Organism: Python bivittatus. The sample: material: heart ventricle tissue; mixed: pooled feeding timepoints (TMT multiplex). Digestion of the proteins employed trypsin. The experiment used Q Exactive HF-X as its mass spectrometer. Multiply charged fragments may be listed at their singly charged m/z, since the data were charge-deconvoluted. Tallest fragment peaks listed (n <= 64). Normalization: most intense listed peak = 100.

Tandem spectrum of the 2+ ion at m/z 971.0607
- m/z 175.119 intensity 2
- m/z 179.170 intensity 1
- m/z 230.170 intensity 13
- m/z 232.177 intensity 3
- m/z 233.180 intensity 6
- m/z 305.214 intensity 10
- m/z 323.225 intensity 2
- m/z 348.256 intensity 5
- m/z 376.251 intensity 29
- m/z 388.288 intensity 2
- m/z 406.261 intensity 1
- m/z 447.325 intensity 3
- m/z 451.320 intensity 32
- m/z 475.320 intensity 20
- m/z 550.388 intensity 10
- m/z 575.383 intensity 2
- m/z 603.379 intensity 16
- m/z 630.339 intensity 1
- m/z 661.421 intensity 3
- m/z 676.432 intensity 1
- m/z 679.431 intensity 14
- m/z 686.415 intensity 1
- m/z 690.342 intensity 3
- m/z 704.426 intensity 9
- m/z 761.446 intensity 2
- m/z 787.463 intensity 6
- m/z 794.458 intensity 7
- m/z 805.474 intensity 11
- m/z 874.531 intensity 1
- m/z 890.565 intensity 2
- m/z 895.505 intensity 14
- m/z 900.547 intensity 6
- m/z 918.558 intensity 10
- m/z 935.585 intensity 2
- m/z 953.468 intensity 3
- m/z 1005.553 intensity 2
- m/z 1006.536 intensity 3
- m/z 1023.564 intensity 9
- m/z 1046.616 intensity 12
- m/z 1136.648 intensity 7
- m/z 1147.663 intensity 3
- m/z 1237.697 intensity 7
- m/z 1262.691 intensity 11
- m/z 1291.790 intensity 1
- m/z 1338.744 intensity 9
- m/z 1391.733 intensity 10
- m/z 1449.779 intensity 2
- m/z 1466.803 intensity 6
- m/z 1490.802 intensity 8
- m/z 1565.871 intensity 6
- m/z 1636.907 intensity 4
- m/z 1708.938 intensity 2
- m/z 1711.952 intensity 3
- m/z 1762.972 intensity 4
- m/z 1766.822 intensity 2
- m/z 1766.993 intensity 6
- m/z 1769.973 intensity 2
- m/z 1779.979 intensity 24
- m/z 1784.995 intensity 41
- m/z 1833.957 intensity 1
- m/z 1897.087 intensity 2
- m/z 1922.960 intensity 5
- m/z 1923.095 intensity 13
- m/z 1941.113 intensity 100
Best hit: (+304.21)-AVQTTLQTDEVK(+304.21)
Certainty: 0.99
Close rivals: none in contention
Molecular formula: C72[13C]14H147N17[15N]4O28; Precursor mass error: -0.4 ppm; Matched intensity: 73%; Backbone bonds with an ion: 11 of 11; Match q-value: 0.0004; Organism: Python bivittatus
Annotation: 451.320 -> y1; 550.388 -> y2; 679.431 -> y3; 794.458 -> y4; 895.505 -> y5; 1023.564 -> y6; 1136.648 -> y7; 1237.697 -> y8; 1338.744 -> y9; 1466.803 -> y10; 1565.871 -> y11; 376.251 -> b1; 475.320 -> b2; 603.379 -> b3; 704.426 -> b4; 805.474 -> b5; 918.558 -> b6; 1046.616 -> b7; 1147.663 -> b8; 1262.691 -> b9; 1391.733 -> b10; 1490.802 -> b11; 661.421 -> y3-H2O; 1005.553 -> y6-H2O; 1006.536 -> y6-NH3; 1449.779 -> y10-NH3; 686.415 -> b4-H2O; 787.463 -> b5-H2O; 900.547 -> b6-H2O; 348.256 -> a1; 447.325 -> a2; 575.383 -> a3; 676.432 -> a4; 890.565 -> a6; 1941.113 -> precursor; 305.214 -> intact tag